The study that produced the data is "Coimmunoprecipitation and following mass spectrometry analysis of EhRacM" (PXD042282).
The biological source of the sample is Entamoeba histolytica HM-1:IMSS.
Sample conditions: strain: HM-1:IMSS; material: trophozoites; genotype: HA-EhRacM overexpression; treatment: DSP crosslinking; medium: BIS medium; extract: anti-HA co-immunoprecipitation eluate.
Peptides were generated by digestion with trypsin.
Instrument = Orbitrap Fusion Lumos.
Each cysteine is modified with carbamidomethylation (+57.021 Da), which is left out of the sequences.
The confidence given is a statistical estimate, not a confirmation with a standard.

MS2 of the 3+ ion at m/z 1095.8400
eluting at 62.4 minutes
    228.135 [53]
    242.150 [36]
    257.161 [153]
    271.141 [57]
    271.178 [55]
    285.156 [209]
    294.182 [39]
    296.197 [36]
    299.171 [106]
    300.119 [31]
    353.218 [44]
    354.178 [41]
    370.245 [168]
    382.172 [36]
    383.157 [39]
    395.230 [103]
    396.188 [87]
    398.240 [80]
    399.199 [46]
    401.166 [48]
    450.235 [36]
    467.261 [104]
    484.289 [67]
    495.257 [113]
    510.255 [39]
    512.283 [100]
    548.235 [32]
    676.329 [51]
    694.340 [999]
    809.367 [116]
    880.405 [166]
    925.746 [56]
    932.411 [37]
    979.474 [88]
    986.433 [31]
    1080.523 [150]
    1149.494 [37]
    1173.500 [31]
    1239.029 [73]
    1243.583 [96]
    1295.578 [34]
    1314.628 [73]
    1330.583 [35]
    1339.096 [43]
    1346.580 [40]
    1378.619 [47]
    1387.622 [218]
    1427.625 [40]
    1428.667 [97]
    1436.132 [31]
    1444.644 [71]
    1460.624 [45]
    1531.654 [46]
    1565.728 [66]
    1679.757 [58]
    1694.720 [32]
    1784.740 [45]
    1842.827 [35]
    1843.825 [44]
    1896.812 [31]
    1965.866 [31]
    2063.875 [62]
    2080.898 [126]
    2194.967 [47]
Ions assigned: y2+ +FK = 294.182, y3+ +T = 395.230, y4+ +D = 510.255, y6+ +PS = 694.340, y7+ +D = 809.367, y8+ +A = 880.405, y9+ +V = 979.474, y10+ +T = 1080.523, y11+ +Y = 1243.583, y12+ +A = 1314.628, y13+ +N = 1428.667, y14+ +H = 1565.728, y15+ +N = 1679.757, y16+ +Y = 1842.827, y21++ = 1239.029, y22++ +L = 1295.578, y23++ +S = 1339.096, y24++ +P = 1387.622, y25++ +N = 1444.644, b3+ +IGA = 242.150, b4+ +G = 299.171, b5+ +V = 398.240, b6+ +N = 512.283, y6-H2O+ = 676.329, y20-NH3++ = 1173.500, y23-NH3++ = 1330.583, y24-H2O++ = 1378.619, y25-NH3++ = 1436.132, b6-NH3+ = 495.257, a4+ = 271.178, a5+ = 370.245, a6+ = 484.289, int LN = 228.135, int GVN = 271.141, int GAGV = 285.156, int DPS = 300.119, int PSDT = 401.166, int PSDTF = 548.235, y16+ isotope = 1843.825
Ranking:
- IGAGVNPSLNENNYYNHNAYTVADPSDTFK | 99%
PTMs: none
Chemical formula: C144H209N39O50
Bond coverage: 21 of 29
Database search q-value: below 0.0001
Organism: Entamoeba histolytica
Precursor neutral mass: 3284.498 Da
Order not fixed by the main ion series: I1-A3, N10-Y14, P25-S26, F29-K30